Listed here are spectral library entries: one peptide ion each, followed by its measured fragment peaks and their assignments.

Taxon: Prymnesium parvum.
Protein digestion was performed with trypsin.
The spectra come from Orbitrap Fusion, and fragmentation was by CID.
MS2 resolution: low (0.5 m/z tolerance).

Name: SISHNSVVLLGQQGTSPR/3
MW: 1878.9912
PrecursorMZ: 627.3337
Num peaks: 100
271.90 4
272.23 64 y2
273.23 23
288.18 7 b3
314.10 4
359.24 100 y3
360.22 45
361.27 10
407.79 4
415.96 4
460.34 19 y4
460.83 5
461.27 12
469.26 13 b9(2+)
469.81 19
470.28 12
472.23 8 y9(2+)
472.77 7
473.25 6
476.94 4
499.26 4 y5-H2O
500.30 5 y5-NH3
512.21 5
517.22 82 y5
517.86 12
518.33 34
519.35 11
525.74 16
526.28 40 b10(2+)
526.85 31
527.48 4
528.83 4 y10(2+)
529.31 8
546.40 5
554.69 23
555.28 14
597.32 9
598.46 10
607.11 7
610.29 11
615.94 33
616.45 8
618.32 5
618.87 14
619.36 17
621.93 19
645.37 24 y6
646.33 14
647.30 5
668.92 4
673.87 4
674.38 7
682.43 5
682.87 30 b13(2+)
683.36 45
684.05 4
705.38 6
711.42 13
711.88 12
725.37 6 b7
726.45 5
749.46 4
752.89 14
753.45 19
754.01 8
756.43 5 y7-NH3
761.81 56 b15(2+)
762.42 98
763.06 11
773.40 20 y7
774.44 13
775.47 7
787.90 5
796.33 14
796.92 22 y15(2+)
797.52 10
805.39 36 b16(2+)
805.92 83
806.51 19
812.44 7 y8-H2O
813.49 14
814.40 11
824.50 11 b8
825.45 16
826.36 8
830.49 44 y8
831.41 56
832.43 21
833.37 5
937.63 11 b9
938.57 21
939.46 9
943.50 6 y9
944.42 9
945.50 6
953.53 4
1050.51 8
1051.62 10
1052.59 11
1109.40 4
Confidence: confident, 99%